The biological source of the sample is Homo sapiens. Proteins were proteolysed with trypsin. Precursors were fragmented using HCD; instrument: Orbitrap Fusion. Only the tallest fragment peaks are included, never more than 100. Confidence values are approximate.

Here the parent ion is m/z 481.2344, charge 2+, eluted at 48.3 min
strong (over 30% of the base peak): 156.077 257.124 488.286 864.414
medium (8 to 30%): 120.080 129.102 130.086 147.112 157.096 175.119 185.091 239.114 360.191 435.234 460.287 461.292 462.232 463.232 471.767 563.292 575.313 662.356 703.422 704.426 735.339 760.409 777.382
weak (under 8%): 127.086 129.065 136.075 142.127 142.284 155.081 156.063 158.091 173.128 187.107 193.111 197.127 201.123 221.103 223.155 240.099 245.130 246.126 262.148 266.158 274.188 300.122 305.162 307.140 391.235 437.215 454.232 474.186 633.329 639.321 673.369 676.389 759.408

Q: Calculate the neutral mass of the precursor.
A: 960.454 Da, the result of (m/z minus 1.00728) times 2.

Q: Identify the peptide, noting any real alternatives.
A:
#1 PSDSSPPFK 99%

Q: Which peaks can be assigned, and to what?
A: 120.08 [Imm-F], 129.10 [y1-H2O], 130.09 [y1-NH3], 147.11 [y1], 157.10 [a2], 185.09 [b2], 300.12 [b3], 391.24 [y3], 474.19 [b5], 488.29 [y4], 575.31 [y5], 662.36 [y6], 777.38 [y7], 864.41 [y8]

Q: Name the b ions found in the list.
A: b2, b3 and b5.

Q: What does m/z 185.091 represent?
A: m/z 185.091 corresponds to b2, i.e. the first 2 residues (PS), charge 1+.

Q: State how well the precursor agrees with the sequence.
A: Compared with the calculated m/z (481.2349), the error amounts to -1.1 ppm.